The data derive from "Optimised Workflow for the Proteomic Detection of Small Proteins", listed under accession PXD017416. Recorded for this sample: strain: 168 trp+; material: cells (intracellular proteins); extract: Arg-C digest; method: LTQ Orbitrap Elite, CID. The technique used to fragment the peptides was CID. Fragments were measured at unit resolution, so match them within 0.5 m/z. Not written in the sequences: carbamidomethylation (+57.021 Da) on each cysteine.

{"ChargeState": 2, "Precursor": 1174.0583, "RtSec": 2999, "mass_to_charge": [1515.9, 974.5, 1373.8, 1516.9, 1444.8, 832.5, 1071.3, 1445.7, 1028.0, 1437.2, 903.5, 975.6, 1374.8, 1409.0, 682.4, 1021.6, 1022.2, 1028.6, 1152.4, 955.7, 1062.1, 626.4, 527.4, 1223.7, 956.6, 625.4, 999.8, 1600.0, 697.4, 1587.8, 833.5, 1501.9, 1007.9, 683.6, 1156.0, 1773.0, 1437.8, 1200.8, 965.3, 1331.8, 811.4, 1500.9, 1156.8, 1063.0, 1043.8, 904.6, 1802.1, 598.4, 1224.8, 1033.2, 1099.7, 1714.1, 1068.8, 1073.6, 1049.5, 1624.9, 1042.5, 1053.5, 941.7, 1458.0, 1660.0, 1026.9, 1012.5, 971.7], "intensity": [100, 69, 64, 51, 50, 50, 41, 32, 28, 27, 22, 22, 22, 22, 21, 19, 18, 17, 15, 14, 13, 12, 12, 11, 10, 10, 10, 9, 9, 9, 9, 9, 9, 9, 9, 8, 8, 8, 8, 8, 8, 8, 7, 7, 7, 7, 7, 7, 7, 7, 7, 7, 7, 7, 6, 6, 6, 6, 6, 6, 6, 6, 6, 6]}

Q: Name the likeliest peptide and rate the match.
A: YEGPKGGPGMPEMLAPTSQIVGM (0.99)

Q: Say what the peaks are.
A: 832.5: y8 | 903.5: y9 | 1373.8: y13 | 1773.0: y18 | 999.8: y20++ | 1028.0: y21++ | 974.5: b10 | 1331.8: b13 | 1444.8: b14 | 1515.9: b15 | 965.3: b19++ | 1021.6: b20++ | 1071.3: b21++ | 1099.7: b22++ | 1053.5: b11-H2O | 833.5: y8 isotope | 904.6: y9 isotope | 975.6: b10 isotope | 1374.8: y13 isotope | 1445.7: b14 isotope | 1516.9: b15 isotope

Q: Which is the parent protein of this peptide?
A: Dihydroxy-acid dehydratase (ilvD, P51785), residues 436 to 458.